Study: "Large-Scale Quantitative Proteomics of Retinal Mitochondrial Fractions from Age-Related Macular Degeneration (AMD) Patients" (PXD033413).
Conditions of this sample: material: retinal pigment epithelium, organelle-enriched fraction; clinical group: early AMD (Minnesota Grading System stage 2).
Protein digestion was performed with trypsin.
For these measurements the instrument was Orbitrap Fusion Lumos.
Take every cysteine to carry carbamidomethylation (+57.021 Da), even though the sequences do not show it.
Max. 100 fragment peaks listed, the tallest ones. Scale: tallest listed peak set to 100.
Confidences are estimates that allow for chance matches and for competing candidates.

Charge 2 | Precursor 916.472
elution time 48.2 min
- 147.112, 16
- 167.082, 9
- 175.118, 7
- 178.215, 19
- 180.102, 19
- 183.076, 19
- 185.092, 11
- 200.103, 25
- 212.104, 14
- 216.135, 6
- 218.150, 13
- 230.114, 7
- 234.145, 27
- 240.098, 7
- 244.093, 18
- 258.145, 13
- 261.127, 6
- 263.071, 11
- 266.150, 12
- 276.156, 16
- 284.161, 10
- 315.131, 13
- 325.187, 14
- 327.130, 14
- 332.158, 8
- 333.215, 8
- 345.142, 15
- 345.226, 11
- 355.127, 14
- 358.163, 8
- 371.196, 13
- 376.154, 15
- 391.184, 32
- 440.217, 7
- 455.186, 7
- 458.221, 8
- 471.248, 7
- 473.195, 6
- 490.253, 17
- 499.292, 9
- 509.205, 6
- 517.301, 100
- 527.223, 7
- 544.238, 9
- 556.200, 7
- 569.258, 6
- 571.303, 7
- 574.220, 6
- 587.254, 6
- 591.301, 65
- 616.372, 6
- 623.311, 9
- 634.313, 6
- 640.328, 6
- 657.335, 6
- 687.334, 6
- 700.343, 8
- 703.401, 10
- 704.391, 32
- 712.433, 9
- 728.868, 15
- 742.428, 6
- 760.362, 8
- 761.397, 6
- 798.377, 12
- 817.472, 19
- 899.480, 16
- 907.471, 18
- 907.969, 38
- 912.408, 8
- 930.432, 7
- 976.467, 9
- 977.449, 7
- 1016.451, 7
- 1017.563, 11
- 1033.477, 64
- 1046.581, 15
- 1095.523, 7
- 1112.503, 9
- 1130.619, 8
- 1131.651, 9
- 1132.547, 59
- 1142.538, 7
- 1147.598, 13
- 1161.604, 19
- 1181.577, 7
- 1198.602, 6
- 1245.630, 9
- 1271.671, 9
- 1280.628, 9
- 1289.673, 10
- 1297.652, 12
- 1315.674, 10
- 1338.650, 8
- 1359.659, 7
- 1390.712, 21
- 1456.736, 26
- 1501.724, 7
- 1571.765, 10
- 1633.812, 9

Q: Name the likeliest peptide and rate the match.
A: QQDSDKLNSLSVPSVSK, probability 99%

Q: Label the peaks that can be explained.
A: 517.301 [y5], 907.969 [parent-NH3++], 234.145 [y2], 907.471 [parent-H2O++], 147.112 [y1], 355.127 [b3-NH3], 371.196 [int(SVPS)], 798.377 [b7-NH3], 266.150 [int(SVP-H2O)], 1297.652 [b12-H2O], 1017.563 [y10], 1315.674 [b12], 284.161 [int(SVP)], 703.401 [y7], 499.292 [y5-H2O], 1112.503 [b10-NH3], 333.215 [y3], 1130.619 [y11], 912.408 [b8-NH3], 1016.451 [b9], 240.098 [b2-NH3], 556.200 [b5-H2O], 216.135 [y2-H2O], 574.220 [b5], 616.372 [y6]
Probable second peptide in the scan: IM(ox)DPNIVGSEHYDVAR, 2+, precursor 916.43. Ions: 175.118 [y1], 261.127 [b2], 345.226 [y3], 376.154 [b3], 587.254 [b5], 1033.477 [y9], 1132.547 [y10], 1245.630 [y11]